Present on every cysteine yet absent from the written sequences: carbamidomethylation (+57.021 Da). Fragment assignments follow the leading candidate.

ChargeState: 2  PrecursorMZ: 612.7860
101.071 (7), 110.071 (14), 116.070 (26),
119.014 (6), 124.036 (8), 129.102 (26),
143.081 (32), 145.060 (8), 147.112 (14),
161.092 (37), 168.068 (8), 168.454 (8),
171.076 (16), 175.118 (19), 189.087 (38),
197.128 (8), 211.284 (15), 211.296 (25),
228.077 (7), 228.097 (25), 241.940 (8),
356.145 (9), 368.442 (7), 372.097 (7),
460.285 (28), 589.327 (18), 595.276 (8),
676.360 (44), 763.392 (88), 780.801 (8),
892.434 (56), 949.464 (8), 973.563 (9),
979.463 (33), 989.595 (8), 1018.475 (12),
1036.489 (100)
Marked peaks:
| m/z | ion |
|---|---|
| 175.118 | y1+ +R |
| 460.285 | y4+ +SVV |
| 589.327 | y5+ +E |
| 676.360 | y6+ +S |
| 763.392 | y7+ +S |
| 892.434 | y8+ +E |
| 979.463 | y9+ +S |
| 1036.489 | y10+ +G |
| 189.087 | b2+ +ST |
| 1018.475 | y10-H2O+ |
| 171.076 | b2-H2O+ |
| 228.097 | b3-H2O+ |
| 161.092 | a2+ |
| 145.060 | int(GS) |
Ranking:
1. STGSESSESVVR [high]
Theoretical neutral mass: 1223.5630 Da | Intensity explained: 65% | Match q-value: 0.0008 | Protein: CAP-Gly domain-containing linker protein 1-like (LOC116296118, A0A6P8I5A1) | Measured neutral mass: 1223.557 Da | Residues whose order the peaks leave open: S1-T2, S9-V11

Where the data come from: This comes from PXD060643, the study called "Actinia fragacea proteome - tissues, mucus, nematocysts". The sample material stems from Actinia fragacea. The sample was digested using trypsin. The mass spectrometer was Q Exactive HF.